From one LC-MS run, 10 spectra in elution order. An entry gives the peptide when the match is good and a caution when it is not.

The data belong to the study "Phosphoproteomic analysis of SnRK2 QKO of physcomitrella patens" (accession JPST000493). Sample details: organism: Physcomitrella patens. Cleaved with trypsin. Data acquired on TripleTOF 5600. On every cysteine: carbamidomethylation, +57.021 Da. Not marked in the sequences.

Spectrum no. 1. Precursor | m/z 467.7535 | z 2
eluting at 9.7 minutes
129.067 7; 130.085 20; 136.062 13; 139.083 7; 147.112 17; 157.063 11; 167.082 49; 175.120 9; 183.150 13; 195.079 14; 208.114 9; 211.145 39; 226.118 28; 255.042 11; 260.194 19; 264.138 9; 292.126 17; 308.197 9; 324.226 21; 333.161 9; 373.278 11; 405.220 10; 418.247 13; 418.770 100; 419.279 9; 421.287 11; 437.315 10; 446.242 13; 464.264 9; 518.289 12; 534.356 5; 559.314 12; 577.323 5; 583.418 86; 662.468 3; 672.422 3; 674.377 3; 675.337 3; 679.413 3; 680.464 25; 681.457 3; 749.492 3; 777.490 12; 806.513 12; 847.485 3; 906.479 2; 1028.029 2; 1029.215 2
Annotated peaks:
147.11 y1
260.19 y2
373.28 y3
583.42 y5
680.46 y6
847.49 y7
255.04 b2
130.09 y1-NH3
749.49 y7-H3PO4
157.06 b2-H3PO4
577.32 b6-H3PO4
418.77 prec-H3PO4^2+
308.20 int PPI
324.23 int PII
Suggested sequence: SS(ph)PPIILK 70% / S(ph)SPPIILK 30%
The doubt is over which residue is modified.
Observed mass: 933.492 Da

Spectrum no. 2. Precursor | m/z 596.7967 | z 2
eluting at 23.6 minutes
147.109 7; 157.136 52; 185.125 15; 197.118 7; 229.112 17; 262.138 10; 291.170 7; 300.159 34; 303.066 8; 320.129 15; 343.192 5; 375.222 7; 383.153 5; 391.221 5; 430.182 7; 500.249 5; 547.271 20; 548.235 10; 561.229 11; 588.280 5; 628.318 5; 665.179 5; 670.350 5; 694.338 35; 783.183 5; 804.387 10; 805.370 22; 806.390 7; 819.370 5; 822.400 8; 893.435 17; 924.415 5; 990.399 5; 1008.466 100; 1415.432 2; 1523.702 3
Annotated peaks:
262.14 y2
375.22 y3
547.27 y5
694.34 y6
822.40 y7
893.44 y8
1008.47 y9
185.13 b2
300.16 b3
804.39 y7-H2O
805.37 y7-NH3
628.32 b6-H2O
157.14 a2
588.28 prec-NH3^2+
Suggested sequence: AIDAQFGDLDK 99%
Precursor mass error: +1.4 ppm
Observed mass: 1191.579 Da
Order taken from the database: A1-I2, G7-D8, D10-K11

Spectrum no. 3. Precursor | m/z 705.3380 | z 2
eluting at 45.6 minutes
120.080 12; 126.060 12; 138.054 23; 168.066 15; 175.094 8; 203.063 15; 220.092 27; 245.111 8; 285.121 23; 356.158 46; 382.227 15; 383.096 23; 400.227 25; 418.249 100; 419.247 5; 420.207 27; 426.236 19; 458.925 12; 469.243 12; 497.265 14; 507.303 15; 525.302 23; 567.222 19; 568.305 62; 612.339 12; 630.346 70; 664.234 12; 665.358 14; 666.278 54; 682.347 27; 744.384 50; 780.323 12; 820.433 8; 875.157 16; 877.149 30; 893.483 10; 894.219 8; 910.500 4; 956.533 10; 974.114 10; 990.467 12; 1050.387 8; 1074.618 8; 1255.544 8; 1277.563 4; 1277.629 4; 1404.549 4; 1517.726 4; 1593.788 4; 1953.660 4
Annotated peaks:
220.09 y2
420.21 y4
630.35 y6
744.38 y7
956.53 y9
383.10 b3
567.22 b5
666.28 b6
780.32 b7
990.47 b9
1277.63 b12
203.06 y2-NH3
612.34 y6-H2O
285.12 b3-H3PO4
356.16 b4-H3PO4
469.24 b5-H3PO4
568.31 b6-H3PO4
682.35 b7-H3PO4
426.24 int NPIT
Suggested sequence: S(ph)SQALVNPITVSN 55% / SS(ph)QALVNPITVSN 40%
The doubt is over which residue is modified.
Observed mass: 1408.661 Da

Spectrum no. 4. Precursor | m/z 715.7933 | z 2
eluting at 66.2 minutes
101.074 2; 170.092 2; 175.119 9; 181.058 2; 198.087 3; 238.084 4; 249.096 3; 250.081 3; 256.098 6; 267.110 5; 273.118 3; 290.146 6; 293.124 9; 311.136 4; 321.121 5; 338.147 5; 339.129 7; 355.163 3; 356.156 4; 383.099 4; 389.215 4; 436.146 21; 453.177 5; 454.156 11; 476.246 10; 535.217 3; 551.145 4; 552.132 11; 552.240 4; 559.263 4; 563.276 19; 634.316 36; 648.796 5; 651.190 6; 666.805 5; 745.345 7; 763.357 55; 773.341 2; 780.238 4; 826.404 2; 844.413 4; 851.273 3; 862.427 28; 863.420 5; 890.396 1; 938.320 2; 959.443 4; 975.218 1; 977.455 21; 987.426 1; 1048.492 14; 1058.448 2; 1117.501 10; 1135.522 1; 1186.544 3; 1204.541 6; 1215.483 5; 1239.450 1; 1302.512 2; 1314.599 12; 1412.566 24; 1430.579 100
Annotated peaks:
175.12 y1
290.15 y2
389.22 y3
476.25 y4
563.28 y5
634.32 y6
763.36 y7
862.43 y8
977.46 y9
1048.49 y10
1215.48 y11
1302.51 y12
383.10 b3
273.12 y2-NH3
745.35 y7-H2O
844.41 y8-H2O
959.44 y9-H2O
1117.50 y11-H3PO4
559.26 y11-H3PO4^2+
1204.54 y12-H3PO4
198.09 b2-H2O
356.16 b4-H3PO4
551.15 b5-H2O
552.13 b5-NH3
780.24 b7-NH3
851.27 b8-NH3
938.32 b9-NH3
1239.45 b12-NH3
666.81 prec-H3PO4^2+
1430.58 prec
Suggested sequence: QSS(ph)ADVEASSVDR 75% / QS(ph)SADVEASSVDR 25%
The doubt is over which residue is modified.
Observed mass: 1429.572 Da

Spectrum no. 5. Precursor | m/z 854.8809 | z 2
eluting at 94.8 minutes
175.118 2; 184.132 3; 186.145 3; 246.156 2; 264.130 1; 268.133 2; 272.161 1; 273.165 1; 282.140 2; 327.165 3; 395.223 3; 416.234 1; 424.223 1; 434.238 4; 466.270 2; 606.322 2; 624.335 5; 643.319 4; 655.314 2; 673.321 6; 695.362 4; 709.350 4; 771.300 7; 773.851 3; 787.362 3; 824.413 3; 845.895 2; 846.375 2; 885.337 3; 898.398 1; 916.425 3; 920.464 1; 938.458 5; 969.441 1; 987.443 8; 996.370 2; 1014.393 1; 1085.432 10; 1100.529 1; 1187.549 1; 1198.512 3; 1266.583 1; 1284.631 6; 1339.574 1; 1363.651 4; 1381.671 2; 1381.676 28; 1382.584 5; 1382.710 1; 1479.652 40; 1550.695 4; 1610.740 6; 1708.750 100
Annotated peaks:
175.12 y1
246.16 y2
771.30 y7
885.34 y8
1014.39 y9
1085.43 y10
1198.51 y11
1382.58 y13
1479.65 y14
1550.70 y15
327.17 b4
424.22 b5
624.34 b7
695.36 b8
824.41 b9
938.46 b10
673.32 y7-H3PO4
787.36 y8-H3PO4
916.43 y9-H3PO4
996.37 y9-H2O
987.44 y10-H3PO4
1100.53 y11-H3PO4
1187.55 y12-H3PO4
1284.63 y13-H3PO4
1381.67 y14-H3PO4
606.32 b7-H2O
920.46 b10-H2O
846.38 prec-NH3^2+
1708.75 prec
272.16 int SIA
Suggested sequence: SAAPPSIAENPSSSS(ph)AR 25% / SAAPPSIAENPSS(ph)SSAR 25% / SAAPPSIAENPSSS(ph)SAR 25% / SAAPPSIAENPS(ph)SSSAR 25%
The doubt is over which residue is modified.
Observed mass: 1707.747 Da

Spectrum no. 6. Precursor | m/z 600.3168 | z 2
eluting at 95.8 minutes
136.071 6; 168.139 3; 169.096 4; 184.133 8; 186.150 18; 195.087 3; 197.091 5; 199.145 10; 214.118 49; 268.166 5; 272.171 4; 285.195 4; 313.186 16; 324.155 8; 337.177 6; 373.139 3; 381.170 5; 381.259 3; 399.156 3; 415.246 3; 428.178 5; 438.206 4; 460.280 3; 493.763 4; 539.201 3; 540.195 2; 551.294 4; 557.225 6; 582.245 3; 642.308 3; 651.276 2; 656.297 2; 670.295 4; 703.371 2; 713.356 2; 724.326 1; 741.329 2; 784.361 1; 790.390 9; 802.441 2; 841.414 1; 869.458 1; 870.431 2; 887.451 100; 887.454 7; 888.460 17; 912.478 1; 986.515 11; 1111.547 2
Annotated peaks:
460.28 y4
703.37 y6
790.39 y7
887.45 y8
986.52 y9
493.76 y9^2+
214.12 b2
313.19 b3
870.43 y8-NH3
197.09 b2-NH3
285.20 a3
373.14 int NEE
428.18 int PSNE
557.23 int PSNEE
888.46 y8 isotope
Suggested sequence: VNVPSNEELAK 99%
Precursor mass error: -0.3 ppm
Observed mass: 1198.619 Da
Order taken from the database: V1-N2, N6-E7, E8-K11

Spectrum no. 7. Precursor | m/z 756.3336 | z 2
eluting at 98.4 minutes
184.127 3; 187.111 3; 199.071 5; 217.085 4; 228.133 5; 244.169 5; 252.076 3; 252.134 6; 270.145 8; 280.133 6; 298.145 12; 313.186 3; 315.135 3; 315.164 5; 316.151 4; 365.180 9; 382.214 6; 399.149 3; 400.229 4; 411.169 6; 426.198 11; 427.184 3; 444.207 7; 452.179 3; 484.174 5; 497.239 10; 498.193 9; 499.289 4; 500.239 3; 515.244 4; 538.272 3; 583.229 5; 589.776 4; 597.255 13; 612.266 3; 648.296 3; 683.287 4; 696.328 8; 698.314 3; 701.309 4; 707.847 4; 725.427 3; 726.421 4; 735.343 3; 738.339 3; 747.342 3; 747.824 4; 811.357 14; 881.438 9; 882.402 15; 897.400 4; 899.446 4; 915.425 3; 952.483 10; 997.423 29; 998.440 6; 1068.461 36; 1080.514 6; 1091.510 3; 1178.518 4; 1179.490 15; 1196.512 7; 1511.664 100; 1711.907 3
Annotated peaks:
244.17 y2
411.17 y3
498.19 y4
597.26 y5
696.33 y6
811.36 y7
882.40 y8
997.42 y9
1068.46 y10
1196.51 y11
648.30 y12^2+
217.09 b2
316.15 b3
444.21 b4
515.24 b5
701.31 b7
313.19 y3-H3PO4
499.29 y5-H3PO4
899.45 y9-H3PO4
1178.52 y11-H2O
1179.49 y11-NH3
199.07 b2-H2O
298.15 b3-H2O
426.20 b4-H2O
427.18 b4-NH3
497.24 b5-H2O
612.27 b6-H2O
683.29 b7-H2O
897.40 b9-H2O
747.34 prec-H2O^2+
747.82 prec-NH3^2+
1511.66 prec
228.13 int VQ
315.16 int SVQ
Suggested sequence: ESVQADADVVSS(ph)PK 98%
Precursor mass error: -1.7 ppm
Observed mass: 1510.653 Da
Order taken from the database: E1-S2, P13-K14

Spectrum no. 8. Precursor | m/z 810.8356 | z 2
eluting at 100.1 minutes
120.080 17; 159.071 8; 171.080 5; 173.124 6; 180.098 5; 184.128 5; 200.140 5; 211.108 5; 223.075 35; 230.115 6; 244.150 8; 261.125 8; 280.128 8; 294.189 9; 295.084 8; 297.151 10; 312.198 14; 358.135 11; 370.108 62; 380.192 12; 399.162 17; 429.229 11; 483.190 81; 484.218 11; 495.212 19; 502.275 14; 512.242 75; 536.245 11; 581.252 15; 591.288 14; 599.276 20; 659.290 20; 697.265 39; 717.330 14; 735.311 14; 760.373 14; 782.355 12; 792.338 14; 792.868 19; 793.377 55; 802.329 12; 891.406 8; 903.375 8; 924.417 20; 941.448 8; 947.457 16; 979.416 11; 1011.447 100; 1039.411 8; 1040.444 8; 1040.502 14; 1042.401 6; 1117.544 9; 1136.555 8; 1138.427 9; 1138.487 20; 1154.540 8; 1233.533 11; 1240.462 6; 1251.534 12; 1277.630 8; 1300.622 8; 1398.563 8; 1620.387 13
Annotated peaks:
223.08 y2
370.11 y3
483.19 y4
924.42 y8
1011.45 y9
697.27 b6
1039.41 b9
1138.49 b10
947.46 y9-CH4SO
399.16 b4-H3PO4
512.24 b5-H3PO4
599.28 b6-H3PO4
792.34 b7-H2O
941.45 b9-H3PO4
1040.50 b10-H3PO4
1233.53 b11-H2O
1300.62 b12-H3PO4
802.33 prec-NH3^2+
261.13 int LM(ox)
Suggested sequence: NS(ph)QSLSLNDVLM(ox)M(ox)G 55% / NSQS(ph)LSLNDVLM(ox)M(ox)G 45%
The doubt is over which residue is modified.
Observed mass: 1619.657 Da

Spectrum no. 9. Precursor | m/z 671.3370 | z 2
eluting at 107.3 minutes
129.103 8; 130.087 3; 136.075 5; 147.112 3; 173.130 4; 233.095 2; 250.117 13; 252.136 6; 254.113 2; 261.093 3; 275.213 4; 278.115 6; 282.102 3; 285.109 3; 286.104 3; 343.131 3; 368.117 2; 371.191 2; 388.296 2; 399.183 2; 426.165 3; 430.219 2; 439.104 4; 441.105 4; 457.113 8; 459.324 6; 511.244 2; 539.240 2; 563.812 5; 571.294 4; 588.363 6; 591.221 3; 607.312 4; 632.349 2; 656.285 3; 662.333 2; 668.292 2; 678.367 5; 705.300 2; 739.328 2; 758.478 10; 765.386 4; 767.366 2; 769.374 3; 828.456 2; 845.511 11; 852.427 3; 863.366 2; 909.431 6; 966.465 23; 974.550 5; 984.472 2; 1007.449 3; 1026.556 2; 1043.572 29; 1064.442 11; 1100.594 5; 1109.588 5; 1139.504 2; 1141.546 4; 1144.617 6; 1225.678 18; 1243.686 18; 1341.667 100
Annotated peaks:
147.11 y1
388.30 y3
459.32 y4
588.36 y5
758.48 y7
845.51 y8
974.55 y9
1141.55 y10
368.12 b3
129.10 y1-H2O
130.09 y1-NH3
1043.57 y10-H3PO4
1144.62 y11-H3PO4
399.18 b4-H3PO4
173.13 a2
662.33 prec-H2O^2+
1341.67 prec
371.19 int GLEA
Suggested sequence: VTS(ph)ESGLEALKK 95%
Precursor mass error: +0.4 ppm
Observed mass: 1340.659 Da
Order taken from the database: V1-T2, G6-L7, L10-K11

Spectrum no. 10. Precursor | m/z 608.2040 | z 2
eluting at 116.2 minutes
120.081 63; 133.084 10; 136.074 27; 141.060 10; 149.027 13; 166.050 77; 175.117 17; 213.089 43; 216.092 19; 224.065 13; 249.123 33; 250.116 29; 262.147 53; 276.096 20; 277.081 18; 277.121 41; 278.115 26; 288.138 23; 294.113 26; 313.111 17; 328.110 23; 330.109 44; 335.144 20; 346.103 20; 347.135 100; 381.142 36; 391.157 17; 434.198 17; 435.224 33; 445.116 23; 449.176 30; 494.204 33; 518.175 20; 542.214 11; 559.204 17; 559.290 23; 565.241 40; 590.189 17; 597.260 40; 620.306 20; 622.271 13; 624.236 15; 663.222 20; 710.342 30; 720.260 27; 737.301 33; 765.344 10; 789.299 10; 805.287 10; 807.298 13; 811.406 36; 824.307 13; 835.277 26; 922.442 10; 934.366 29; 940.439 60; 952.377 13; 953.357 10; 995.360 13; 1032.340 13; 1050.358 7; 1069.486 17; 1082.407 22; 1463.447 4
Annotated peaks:
166.05 y1
294.11 y2
381.14 y3
624.24 y6
278.12 b2
445.12 b3
663.22 b5
835.28 b7
1050.36 b9
277.08 y2-NH3
347.14 b3-H3PO4
494.20 b4-H3PO4
565.24 b5-H3PO4
622.27 b6-H3PO4
737.30 b7-H3PO4
824.31 b8-H3PO4
952.38 b9-H3PO4
1032.34 b9-H2O
250.12 a2
120.08 immonium F
136.07 immonium Y
Suggested sequence: NYS(ph)FAGDSQM(ox) 99%
Precursor mass error: -1.4 ppm
Observed mass: 1214.393 Da
Order taken from the database: N1-Y2, G6-D7